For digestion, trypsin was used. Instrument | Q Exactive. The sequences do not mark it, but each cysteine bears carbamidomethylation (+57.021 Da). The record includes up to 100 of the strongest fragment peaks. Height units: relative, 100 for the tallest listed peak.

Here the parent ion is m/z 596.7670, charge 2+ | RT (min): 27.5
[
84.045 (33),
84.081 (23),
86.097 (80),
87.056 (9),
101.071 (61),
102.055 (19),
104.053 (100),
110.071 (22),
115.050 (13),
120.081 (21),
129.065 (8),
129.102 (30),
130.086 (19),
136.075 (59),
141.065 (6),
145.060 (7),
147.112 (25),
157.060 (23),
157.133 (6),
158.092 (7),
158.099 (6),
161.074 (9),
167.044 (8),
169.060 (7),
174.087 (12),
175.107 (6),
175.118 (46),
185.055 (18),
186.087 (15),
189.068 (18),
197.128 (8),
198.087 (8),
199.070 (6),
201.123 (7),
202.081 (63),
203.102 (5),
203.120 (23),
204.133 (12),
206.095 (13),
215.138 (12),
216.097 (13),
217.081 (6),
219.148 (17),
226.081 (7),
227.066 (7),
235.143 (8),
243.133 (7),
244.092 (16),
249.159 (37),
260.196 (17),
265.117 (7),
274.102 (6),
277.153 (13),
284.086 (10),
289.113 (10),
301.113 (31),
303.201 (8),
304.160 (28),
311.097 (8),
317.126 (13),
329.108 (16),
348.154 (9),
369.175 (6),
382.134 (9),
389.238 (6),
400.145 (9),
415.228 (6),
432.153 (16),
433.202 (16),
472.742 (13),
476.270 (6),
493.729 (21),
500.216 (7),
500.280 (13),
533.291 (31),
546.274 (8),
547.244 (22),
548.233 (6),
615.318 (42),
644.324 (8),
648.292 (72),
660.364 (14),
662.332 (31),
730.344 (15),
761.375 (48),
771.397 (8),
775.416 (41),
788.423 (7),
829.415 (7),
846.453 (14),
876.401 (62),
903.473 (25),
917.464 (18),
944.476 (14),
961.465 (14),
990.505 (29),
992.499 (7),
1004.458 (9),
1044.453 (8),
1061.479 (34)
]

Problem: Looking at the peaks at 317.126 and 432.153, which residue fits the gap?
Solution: Between the peaks lies a gap of 115.027, matching aspartate (D), for which the residue mass is 115.027.

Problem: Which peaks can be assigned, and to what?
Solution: 175.118 y(1), 304.160 y(2), 433.202 y(3), 547.244 y(4), 648.292 y(5), 761.375 y(6), 876.401 y(7), 1004.458 y(8), 1061.479 y(9), 189.068 b(2), 317.126 b(3), 432.153 b(4), 158.092 y(1)-NH3, 493.729 y(8)-H2O 2+, 1044.453 y(9)-NH3, 161.074 a(2), 301.113 int(GQD), 84.045 imm. E-H2O, 86.097 imm. L/I, 87.056 imm. N, 101.071 imm. Q, 102.055 imm. E, 104.053 imm. M

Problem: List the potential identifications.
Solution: {"MGQDLTNEER": 0.99}
Probably mixed in: SNSGALEGSEIK/2 at m/z 596.30, with 147.112 y(1), 202.081 b(2), 260.196 y(2), 289.113 b(3), 389.238 y(3), 476.270 y(4), 533.291 y(5), 662.332 y(6), 775.416 y(7), 846.453 y(8), 903.473 y(9), 990.505 y(10)